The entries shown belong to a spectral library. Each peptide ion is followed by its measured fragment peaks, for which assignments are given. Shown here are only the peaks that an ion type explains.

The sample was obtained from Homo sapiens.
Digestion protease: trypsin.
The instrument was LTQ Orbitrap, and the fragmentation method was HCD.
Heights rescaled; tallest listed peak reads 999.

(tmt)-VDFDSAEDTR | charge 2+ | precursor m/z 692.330
112.09	52	immonium R-NH3
120.08	36	immonium F
158.09	77	y1-NH3
159.08	32	int(SA)
175.12	266	y1
189.09	31	int(DT-CO)
201.09	18	int(AE)
217.08	30	int(DT)
230.17	734	tag ion
245.08	19	int(ED)
258.16	26	y2-H2O
259.14	92	y2-NH3
263.10	23	int(DF)
276.17	999	y2
298.11	18	int(AED-H2O)
301.24	129	a1
316.11	16	int(AED)
329.24	101	b1
391.19	32	y3
444.27	222	b2
591.33	32	b3
678.31	182	y6
706.36	231	b4
775.38	43	b5-H2O
793.40	88	b5
836.44	34	a6
846.42	25	b6-H2O
864.43	71	b6
940.40	106	y8
993.47	55	b7
1055.43	30	y9
1108.50	190	b8
Estimated probability: 0.90

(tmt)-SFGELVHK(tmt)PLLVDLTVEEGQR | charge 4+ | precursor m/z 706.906
110.07	958	immonium H
120.08	50	immonium F
158.09	33	y1-NH3
173.13	79	int(TV-CO)
175.12	159	y1
183.15	169	int(PL-CO)
186.09	41	int(GQ)
201.12	85	int(TV)
211.14	195	int(PL)
229.12	41	int(DL)
230.17	999	tag ion
286.15	25	y2-NH3
312.16	26	int(DLT-H2O)
315.13	22	int(EGQ)
317.20	40	b1
324.23	90	int(PLL)
328.19	29	int(LVD)
330.17	34	int(DLT)
343.17	46	y3-NH3
360.20	205	y3
452.94	289	b8 3+
455.32	30	int(K(tmt)P)
464.27	55	b2
472.22	27	y4-NH3
485.29	54	b9 3+
489.24	185	y4
495.33	106	int(HK(tmt))
500.28	114	b7 2+
521.29	67	b3
522.99	234	b10 3+
538.32	70	int(PLLVD)
560.68	94	b11 3+
568.40	44	int(K(tmt)PL)
593.70	24	b12 3+
600.27	46	y5-H2O
601.26	29	y5-NH3
618.28	294	y5
622.34	84	a4
632.05	158	b13 3+
650.34	598	b4
678.91	386	b8 2+
681.48	29	int(K(tmt)PLL)
717.35	224	y6
735.42	98	a5
763.42	570	b5
783.98	71	b10 2+
800.39	21	y7-H2O
818.40	291	y7
834.50	98	a6
840.52	42	b11 2+
862.49	486	b6
904.53	27	y14-H2O 2+
931.49	193	y8
947.57	114	b13 2+
999.55	62	b7
1046.51	191	y9
1145.58	99	y10
1258.67	57	y11
1468.80	127	y13
Estimated probability: 0.99

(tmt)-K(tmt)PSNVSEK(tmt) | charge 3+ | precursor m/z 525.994
230.17	999	tag ion
281.13	32	int(PSN-H2O)
294.22	145	b1 2+
299.13	67	int(PSN)
376.28	238	y1
386.26	66	b3 2+
398.20	30	int(PSNV)
443.28	229	b4 2+
492.82	63	b5 2+
505.32	82	y2
519.99	19	prec-H2O 3+
520.32	81	prec-NH3 3+
536.33	68	b6 2+
559.44	64	a1
587.43	171	b1
592.35	360	y3
600.85	47	b7 2+
691.42	73	y4
805.46	58	y5
885.56	64	b4
892.49	62	y6
971.54	32	y7-H2O
984.63	19	b5
989.55	394	y7
Estimated probability: 0.99

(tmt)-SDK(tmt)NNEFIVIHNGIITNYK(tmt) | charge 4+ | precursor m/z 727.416
110.07	954	immonium H
120.08	129	immonium F
136.08	53	immonium Y
172.07	56	int(NG)
216.10	18	int(TN)
230.17	370	tag ion
251.15	41	int(IH)
252.11	115	int(HN)
285.16	37	int(NGI)
309.13	71	int(HNG)
365.19	20	int(IHN)
376.28	227	y1
395.25	22	b3 2+
422.21	37	int(IHNG)
432.23	71	b2
452.27	41	b4 2+
509.29	81	b5 2+
539.34	188	y2
573.81	510	b6 2+
586.00	69	b11 3+
624.01	122	b12 3+
636.36	34	y3-NH3
638.84	21	b7-NH3 2+
643.02	195	b13 3+
647.35	944	b7 2+
653.38	198	y3
694.88	21	b8-H2O 2+
695.38	44	b8-NH3 2+
703.89	999	b8 2+
737.41	23	y4-NH3
744.91	40	b9-NH3 2+
753.42	919	b9 2+
809.96	246	b10 2+
850.50	25	y5-NH3
867.51	242	y5
980.60	29	y6
1037.62	72	y7
1151.66	54	y8
1293.69	34	b7
1406.77	24	b8
1505.83	20	b9
Estimated probability: 0.99